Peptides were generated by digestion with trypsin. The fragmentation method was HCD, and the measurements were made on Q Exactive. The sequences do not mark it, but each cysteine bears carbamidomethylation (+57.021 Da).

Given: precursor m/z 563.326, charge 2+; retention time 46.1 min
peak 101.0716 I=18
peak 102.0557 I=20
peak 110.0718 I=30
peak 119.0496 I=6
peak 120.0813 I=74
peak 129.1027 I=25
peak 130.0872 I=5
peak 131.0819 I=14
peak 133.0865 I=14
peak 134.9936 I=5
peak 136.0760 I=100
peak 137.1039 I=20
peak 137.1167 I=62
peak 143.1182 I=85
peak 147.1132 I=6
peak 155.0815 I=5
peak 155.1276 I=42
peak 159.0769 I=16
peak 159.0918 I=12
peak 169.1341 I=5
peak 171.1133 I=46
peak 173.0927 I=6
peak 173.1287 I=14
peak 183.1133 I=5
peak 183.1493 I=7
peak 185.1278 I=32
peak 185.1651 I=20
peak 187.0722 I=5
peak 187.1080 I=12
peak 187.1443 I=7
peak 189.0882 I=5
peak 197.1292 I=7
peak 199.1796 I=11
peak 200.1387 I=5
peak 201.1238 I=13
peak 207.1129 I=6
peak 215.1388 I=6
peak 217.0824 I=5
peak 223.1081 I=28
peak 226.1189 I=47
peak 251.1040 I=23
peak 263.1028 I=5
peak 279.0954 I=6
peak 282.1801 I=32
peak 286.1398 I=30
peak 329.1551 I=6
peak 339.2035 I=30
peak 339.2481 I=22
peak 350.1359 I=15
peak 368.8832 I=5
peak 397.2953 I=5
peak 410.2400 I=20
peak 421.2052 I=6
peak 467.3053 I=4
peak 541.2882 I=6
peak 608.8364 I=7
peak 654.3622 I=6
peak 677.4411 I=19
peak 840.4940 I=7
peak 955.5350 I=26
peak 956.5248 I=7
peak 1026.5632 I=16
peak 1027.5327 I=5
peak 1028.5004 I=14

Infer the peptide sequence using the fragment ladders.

The precursor's neutral mass is 1124.637 Da, given m/z 563.326 and charge 2+.

Starting from water plus a proton (19.018), the y series reads from the C-terminus:
y1 155.1276: +136.1098 = K(+8.01)
y3 339.2481: +184.1205 = possibly A + L/I (order not shown)
y4 467.3053: +128.0572 = Q
y6 677.4411: +210.1358 = possibly L/I + P (order not shown)
y7 840.4940: +163.0529 = Y
y8 955.5350: +115.0410 = D
y9 1026.5632: +71.0282 = A
Mass difference, last y ion to MH+: 99.08 = V

b ions in order from the N-terminus, measured from a proton (1.007):
b2 171.1133: +170.1060 = possibly A + V, or G + L/I (order not shown)
b3 286.1398: +115.0265 = D

Partial sequence: VADY[210.1358 Da]Q[184.1205 Da]K[Label:13C(6)15N(2)].

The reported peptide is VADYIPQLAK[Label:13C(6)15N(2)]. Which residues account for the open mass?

IP accounts for the 210.1358 gap (calc. 210.137).
LA accounts for the 184.1205 gap (calc. 184.121).
Calculated mass 1124.632 Da; observed 1124.637 Da.

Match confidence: 0.99
Labelled peaks: 136.0760 imm. Y, 143.1182 a2, 137.1167 y1-H2O, 171.1133 b2, 155.1276 y1, 286.1398 b3, 339.2035 int IPQ, 955.5350 y8, 339.2481 y3, 410.2400 int PQLA, 677.4411 y6, 101.0716 imm. Q, 1026.5632 y9, 350.1359 int ADY, 840.4940 y7, 467.3053 y4